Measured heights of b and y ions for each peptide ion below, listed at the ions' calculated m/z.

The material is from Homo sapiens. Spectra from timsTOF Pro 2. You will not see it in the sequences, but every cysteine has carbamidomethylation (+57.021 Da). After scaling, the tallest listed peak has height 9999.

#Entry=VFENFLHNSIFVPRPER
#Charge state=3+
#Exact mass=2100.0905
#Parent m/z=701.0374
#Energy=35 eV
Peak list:
1001.518  6269 y16^2
927.984  4919 y15^2
887.441  7997 b7
863.463  3999 y14^2
806.441  6215 y13^2
753.437  4377 y6
732.907  9892 y12^2
676.365  9999 y11^2
654.368  4812 y5
637.298  5727 b5
607.836  9350 y10^2
544.762  6972 b9^2
490.230  4377 b4
450.756  8920 y7^2

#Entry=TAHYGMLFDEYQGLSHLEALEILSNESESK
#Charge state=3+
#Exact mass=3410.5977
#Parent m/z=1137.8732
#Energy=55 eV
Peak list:
1203.557  5742 b21^2
1188.582  5356 y21^2
1165.498  5356 b10
1135.548  4387 y10
1124.061  3161 y20^2
1082.494  6000 b19^2
1036.456  5869 b9
1006.505  3225 y9
925.912  5097 b16^2
893.447  6000 y16^2
893.421  3935 y8
849.931  4516 y15^2
780.337  4257 y7
774.360  7997 b7
693.305  9223 y6
661.276  5097 b6
579.262  7289 y5
530.236  9999 b5
473.214  5419 b4
450.219  5742 y4
310.151  6000 b3

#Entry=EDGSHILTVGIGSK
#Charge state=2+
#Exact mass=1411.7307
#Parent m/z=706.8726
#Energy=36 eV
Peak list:
1009.495  5839 b10
887.556  4956 y9
853.405  973 b8
774.472  9647 y8
752.357  6723 b7
661.388  5400 y7
639.273  9911 b6
526.189  9467 b5
461.272  8232 y5
291.166  9999 y3

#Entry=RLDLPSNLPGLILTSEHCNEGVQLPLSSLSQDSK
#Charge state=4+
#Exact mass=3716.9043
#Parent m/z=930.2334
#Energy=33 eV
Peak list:
1329.189  2968 b24^2
1328.168  2048 y24^2
1302.690  1741 y12
1289.758  2627 b12
1272.647  2593 b23^2
1215.084  1024 y22^2
1208.618  5219 b22^2
1159.084  2558 b21^2
1130.573  2320 b20^2
1063.589  307 b10
1061.547  2593 y10
931.452  1980 y17^2
929.015  2149 b17^2
909.515  1843 b8
851.436  2798 y16^2
851.411  2729 y8
796.431  1980 b7
764.378  2729 y7
729.894  3720 y14^2
701.924  5048 b13^2
677.346  2115 y6
645.382  2695 b12^2
587.819  5766 y11^2
564.262  2661 y5
531.277  9999 y10^2
455.261  4130 b8^2
385.219  4333 b3

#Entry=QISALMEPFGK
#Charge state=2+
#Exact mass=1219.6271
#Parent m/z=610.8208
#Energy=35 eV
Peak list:
979.492  2883 y9
892.460  5151 y8
821.423  5278 y7
708.339  8832 y6
448.255  8774 y4
351.203  9999 y3

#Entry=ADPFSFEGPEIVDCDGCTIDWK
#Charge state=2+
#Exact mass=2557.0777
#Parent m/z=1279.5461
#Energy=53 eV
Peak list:
1481.640  1687 y12
1368.556  5580 y11
1269.487  2571 y10
1190.536  3816 b11
1154.460  803 y9
1077.452  3896 b10
948.410  3654 b9
879.403  4296 y7
851.357  2810 b8
822.381  2851 y6
794.336  6708 b7
665.293  9999 b6
561.303  3213 y4
448.219  2088 y3

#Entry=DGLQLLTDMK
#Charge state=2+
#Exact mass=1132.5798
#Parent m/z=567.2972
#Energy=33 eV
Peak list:
848.455  5644 y7
720.396  9999 y6
607.312  3254 y5
527.282  1866 b5
494.228  3923 y4
414.198  4880 b4
393.180  4211 y3
286.140  4880 b3
278.153  5117 y2

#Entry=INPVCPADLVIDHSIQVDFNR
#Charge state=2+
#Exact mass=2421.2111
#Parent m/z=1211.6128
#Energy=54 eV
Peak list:
1343.670  1047 y11
1192.639  9652 b11
1115.559  6279 y9
978.500  1047 y8
891.468  6279 y7
867.403  9066 b8
778.384  6279 y6
752.376  9999 b7
584.286  8373 b5
551.257  6396 y4
436.230  9418 y3
424.255  6044 b4

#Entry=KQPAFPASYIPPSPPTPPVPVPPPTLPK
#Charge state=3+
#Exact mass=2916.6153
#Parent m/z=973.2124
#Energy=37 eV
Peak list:
1578.832  4284 b15
1384.726  9999 b13
1103.588  2805 b10
945.577  5917 y9
908.024  3215 y18^2
840.443  5663 b16^2
767.456  8266 y15^2
749.456  6020 y7
619.879  8568 y12^2
600.824  5000 b11^2
572.319  4438 b5
375.231  7397 y7^2

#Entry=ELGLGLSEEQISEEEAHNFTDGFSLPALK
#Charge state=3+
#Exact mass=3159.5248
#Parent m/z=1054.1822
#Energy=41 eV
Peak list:
1374.654  1125 y25^2
1367.130  3506 b25^2
1309.679  4719 y12
1289.601  4199 y23^2
1246.085  6796 y22^2
1181.563  4243 y21^2
1169.605  3464 b11
1117.042  4284 y20^2
1056.521  4978 b10
1048.567  2510 y10
996.471  9999 y18^2
952.955  476 y17^2
928.462  476 b9
926.434  4416 b17^2
832.493  2077 y8
759.391  2553 y14^2
723.872  6279 y13^2
670.377  4243 b7
583.345  3982 b6
470.261  3420 b5
428.287  2944 y4
413.239  3679 b4
300.155  4284 b3

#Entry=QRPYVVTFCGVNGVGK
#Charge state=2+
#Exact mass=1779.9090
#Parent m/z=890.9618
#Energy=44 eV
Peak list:
1421.699  7089 b12
1307.656  7304 b11
1038.504  2695 y10
991.536  6523 b8
937.456  4963 y9
844.468  1418 b7
790.388  2481 y8
743.420  5532 b6
545.283  3618 b4
360.224  9999 y4

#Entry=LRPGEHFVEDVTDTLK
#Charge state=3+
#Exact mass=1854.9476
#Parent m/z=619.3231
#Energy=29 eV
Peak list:
1166.594  4008 y10
1019.526  4279 y9
936.505  1261 b8
920.457  3603 y8
798.886  5629 b14^2
793.888  7118 y14^2
791.415  4638 y7
748.362  7880 b13^2
690.368  3737 b6
640.325  6352 b11^2
590.791  9276 b10^2
583.801  6308 y10^2
577.319  2927 y5
553.309  6352 b5
533.277  4008 b9^2
468.756  5493 b8^2
424.267  3332 b4
419.222  9999 b7^2
361.245  4370 y3
345.688  5629 b6^2